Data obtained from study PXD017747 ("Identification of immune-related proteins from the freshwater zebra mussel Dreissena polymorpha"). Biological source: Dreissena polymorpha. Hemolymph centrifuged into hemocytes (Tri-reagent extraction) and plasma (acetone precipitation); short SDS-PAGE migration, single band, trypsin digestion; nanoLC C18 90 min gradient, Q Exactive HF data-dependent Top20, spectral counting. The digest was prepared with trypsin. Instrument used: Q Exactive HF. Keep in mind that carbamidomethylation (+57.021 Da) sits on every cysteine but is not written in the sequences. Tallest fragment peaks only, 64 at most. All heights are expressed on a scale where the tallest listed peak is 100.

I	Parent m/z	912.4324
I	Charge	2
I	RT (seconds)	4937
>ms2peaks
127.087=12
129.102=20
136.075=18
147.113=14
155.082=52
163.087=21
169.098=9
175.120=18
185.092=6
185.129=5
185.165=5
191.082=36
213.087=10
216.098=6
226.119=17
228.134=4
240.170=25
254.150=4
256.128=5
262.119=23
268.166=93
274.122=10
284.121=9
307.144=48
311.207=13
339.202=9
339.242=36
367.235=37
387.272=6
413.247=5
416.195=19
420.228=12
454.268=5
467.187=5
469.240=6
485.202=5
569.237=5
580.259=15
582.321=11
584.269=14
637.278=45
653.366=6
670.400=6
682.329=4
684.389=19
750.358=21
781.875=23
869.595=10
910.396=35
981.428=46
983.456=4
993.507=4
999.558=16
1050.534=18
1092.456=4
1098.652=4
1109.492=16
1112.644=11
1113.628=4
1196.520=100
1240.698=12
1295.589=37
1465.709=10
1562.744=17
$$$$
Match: (carb)-FAPGLVSQACLGCICK
Probability: 85%
Competing matches: other (15%)
Calculated monoisotopic mass: 1822.8528 Da | Explained intensity: 72% | Cleavages seen: 15 of 15 | Precursor neutral mass: 1822.850 Da | Residues the ladder does not order: none
Ion assignments: {"int. PG-CO": 127.09, "y1-H2O": 129.10, "y1": 147.11, "int. PG": 155.08, "a1": 163.09, "int. AP": 169.10, "b1": 191.08, "int. SQ": 216.10, "int. APG": 226.12, "b2": 262.12, "int. PGL": 268.17, "int. CL": 274.12, "y2": 307.14, "int. APGL": 339.20, "int. PGLV": 367.24, "b4": 416.20, "y3": 420.23, "int. PGLVS": 454.27, "y4": 580.26, "int. PGLVSQ": 582.32, "y5": 637.28, "y6": 750.36, "y14++": 781.88, "y7": 910.40, "y8": 981.43, "y9-NH3": 1092.46, "y9": 1109.49, "y10": 1196.52, "y11": 1295.59, "y13": 1465.71, "y14": 1562.74}